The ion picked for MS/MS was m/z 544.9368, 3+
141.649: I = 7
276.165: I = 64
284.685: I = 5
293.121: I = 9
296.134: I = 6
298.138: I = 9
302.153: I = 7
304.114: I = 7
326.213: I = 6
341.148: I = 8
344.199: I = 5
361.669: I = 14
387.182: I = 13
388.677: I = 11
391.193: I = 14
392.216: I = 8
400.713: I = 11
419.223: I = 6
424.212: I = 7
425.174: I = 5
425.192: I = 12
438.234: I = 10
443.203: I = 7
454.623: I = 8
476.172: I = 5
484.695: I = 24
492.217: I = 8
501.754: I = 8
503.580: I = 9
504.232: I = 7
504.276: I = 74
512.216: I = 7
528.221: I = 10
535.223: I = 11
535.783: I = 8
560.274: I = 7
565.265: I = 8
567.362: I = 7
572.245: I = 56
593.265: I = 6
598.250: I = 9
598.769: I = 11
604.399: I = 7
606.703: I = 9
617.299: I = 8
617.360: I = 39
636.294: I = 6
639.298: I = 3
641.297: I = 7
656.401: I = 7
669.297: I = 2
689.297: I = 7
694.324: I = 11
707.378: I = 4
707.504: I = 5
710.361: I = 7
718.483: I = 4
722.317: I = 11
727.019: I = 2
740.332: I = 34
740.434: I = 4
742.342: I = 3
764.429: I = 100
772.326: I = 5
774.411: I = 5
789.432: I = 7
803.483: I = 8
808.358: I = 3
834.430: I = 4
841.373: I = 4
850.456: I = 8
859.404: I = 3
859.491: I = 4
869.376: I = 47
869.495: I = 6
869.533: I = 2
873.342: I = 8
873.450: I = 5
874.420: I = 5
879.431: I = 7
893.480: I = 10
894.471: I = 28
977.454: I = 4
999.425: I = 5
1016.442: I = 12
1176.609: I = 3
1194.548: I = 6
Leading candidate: GHTFEPAEFIIDTR (99%)
Calculated monoisotopic mass: 1631.7944 Da | Precursor mass error: -3.5 ppm | Bond coverage: 10 of 13 | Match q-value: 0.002 | Source protein: Filamin A (Flna, A0A8I5ZV49) | Taxon: Rattus norvegicus | Measured neutral mass: 1631.789 Da | Order taken from the database: G1-T3, T13-R14
Identified fragments: 276.165 = y2, 391.193 = y3, 504.276 = y4, 617.360 = y5, 764.429 = y6, 893.480 = y7, 296.134 = b3, 443.203 = b4, 572.245 = b5, 669.297 = b6, 740.332 = b7, 869.376 = b8, 1016.442 = b9, 565.265 = b10^2, 438.234 = y7-H2O^2, 425.192 = b4-H2O, 722.317 = b7-H2O, 361.669 = b7-H2O^2, 641.297 = a6, 298.138 = int. EPA

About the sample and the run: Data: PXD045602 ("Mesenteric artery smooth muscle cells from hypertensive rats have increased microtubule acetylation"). The sample analysed here came from Rattus norvegicus. The study asks whether microtubule acetylation in mesenteric artery smooth muscle is altered in spontaneously hypertensive rats compared with normotensive rats. Mesenteric arteries were immunoprecipitated with anti-acetylated tubulin antibodies and analysed by mass spectrometry. Functional tests used the HDAC-6 inhibitor tubacin. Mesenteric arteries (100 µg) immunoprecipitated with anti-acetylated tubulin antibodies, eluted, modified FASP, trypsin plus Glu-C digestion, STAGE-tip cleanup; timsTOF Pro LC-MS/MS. Experimental condition: material: mesenteric artery; extract: anti-acetylated tubulin immunoprecipitation, trypsin and Glu-C digest. Protease for the digest: trypsin. The mass spectrometer was timsTOF Pro. Fragments with a clear isotope pattern were recalculated as singly charged ions.